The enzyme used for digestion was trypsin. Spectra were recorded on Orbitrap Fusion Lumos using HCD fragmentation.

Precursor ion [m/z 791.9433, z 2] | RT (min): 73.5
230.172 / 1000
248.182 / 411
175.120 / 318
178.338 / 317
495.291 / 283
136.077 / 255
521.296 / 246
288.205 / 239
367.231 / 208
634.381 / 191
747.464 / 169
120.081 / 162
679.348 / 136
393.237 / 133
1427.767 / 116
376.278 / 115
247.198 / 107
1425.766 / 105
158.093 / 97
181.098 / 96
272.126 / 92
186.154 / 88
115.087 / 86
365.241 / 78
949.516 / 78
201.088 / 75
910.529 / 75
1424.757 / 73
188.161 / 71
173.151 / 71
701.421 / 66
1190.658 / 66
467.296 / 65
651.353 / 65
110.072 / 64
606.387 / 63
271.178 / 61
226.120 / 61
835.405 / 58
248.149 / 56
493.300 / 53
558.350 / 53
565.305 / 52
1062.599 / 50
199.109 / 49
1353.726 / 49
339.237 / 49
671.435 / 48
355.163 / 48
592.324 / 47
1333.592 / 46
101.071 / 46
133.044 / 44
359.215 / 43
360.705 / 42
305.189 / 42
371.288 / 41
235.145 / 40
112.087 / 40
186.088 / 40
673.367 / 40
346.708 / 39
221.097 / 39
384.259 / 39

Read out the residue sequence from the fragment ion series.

The precursor ion (m/z 791.9433, charge 2+) has a neutral mass of 1581.872 Da.

y ions read from the C-terminal end; the starting point is water plus a proton (19.018):
y1 175.120: +156.102 = R
y2 288.205: +113.085 = L/I
y 673.367: +385.162 = a gap (residues unknown)
y 949.516: +276.149 = a mass that would fit L/I + Y
y 1062.599: +113.083 = L/I
y 1190.658: +128.059 = Q
Subtracting the last y ion from MH+: 392.22 = Y with the terminal +229.16

b ladder, starting at 1.007 for a proton, read from the N-terminus:
b1 393.237: +392.230 = Y with the terminal +229.16
b2 521.296: +128.059 = Q
b3 634.381: +113.085 = L/I
b4 747.464: +113.083 = L/I
b5 910.529: +163.065 = Y

Partial sequence: (tmt)-YQLLY[385.162]LR. Any L could be I.

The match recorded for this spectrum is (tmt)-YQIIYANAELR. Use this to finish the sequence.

385.162 = ANAE (calculated 385.160)
Whole peptide: calculated 1581.872 Da, measured 1581.872.

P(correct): 99%
Fragment matches: 101.071 is Q immonium | 112.087 is R-NH3 immonium | 136.077 is Y immonium | 158.093 is y1-NH3 | 175.120 is y1 | 230.172 is cleaved tag | 271.178 is y2-NH3 | 288.205 is y2 | 365.241 is a1 | 393.237 is b1 | 493.300 is a2 | 521.296 is b2 | 606.387 is a3 | 634.381 is b3 | 673.367 is y6 | 747.464 is b4 | 910.529 is b5 | 949.516 is y8 | 1062.599 is y9 | 1190.658 is y10